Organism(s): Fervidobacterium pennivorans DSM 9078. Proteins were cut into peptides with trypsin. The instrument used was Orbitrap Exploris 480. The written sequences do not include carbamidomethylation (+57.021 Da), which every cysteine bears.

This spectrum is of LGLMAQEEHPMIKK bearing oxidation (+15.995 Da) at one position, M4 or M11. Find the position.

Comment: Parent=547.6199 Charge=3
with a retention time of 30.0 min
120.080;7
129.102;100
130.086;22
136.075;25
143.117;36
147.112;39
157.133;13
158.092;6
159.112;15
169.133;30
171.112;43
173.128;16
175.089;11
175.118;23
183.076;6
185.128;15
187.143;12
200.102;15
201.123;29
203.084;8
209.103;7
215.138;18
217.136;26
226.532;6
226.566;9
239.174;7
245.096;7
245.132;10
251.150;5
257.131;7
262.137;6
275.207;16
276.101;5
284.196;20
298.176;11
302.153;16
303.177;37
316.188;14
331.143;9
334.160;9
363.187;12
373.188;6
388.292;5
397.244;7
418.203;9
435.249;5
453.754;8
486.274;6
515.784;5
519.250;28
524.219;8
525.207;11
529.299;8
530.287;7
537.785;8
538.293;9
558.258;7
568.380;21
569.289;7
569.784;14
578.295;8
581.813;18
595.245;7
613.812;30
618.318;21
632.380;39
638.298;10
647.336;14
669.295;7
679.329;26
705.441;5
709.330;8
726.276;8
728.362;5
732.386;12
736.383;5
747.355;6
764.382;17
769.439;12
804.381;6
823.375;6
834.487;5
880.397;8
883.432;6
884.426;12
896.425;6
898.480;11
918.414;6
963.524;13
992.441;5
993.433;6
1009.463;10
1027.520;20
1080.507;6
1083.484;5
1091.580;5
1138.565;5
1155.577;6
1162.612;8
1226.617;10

The modification is assigned to M11: LGLMAQEEHPM[Oxidation]IKK. y10++ at 613.812, y5 at 632.380 and y8 at 1027.520: consistent with M11, not with M4.

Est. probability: 0.99
Ion assignments:
y1-H2O: 129.102
b2: 171.112
y1: 147.112
y5: 632.380
a2: 143.117
y10++: 613.812
y11++: 679.329
y1-NH3: 130.086
y5-CH4SO: 568.380
b3: 284.196
y8: 1027.520
y10-CH4SO++: 581.813
y13++: 764.382
int(GLM): 302.153
y2: 275.207
y11-CH4SO++: 647.336
y9-NH3++: 569.784
y8-CH4SO: 963.524
y6: 769.439
y13-CH4SO++: 732.386
y7: 898.480
y10: 1226.617
b9: 1009.463
int(MAQ): 331.143
y10-CH4SO: 1162.612
y9++: 578.295
y9-H2O++: 569.289
y9: 1155.577
b5: 486.274
int(GLMA): 373.188
y9-CH4SO: 1091.580
y3: 388.292
b9-NH3: 992.441
y9-NH3: 1138.565
y6-CH4SO: 705.441
Likely interfering peptide: QFEHLANGEVTDQR [z=3] - y1 175.118, y2 303.177, y3 418.203, y4 519.250, y5 618.318, y7 804.381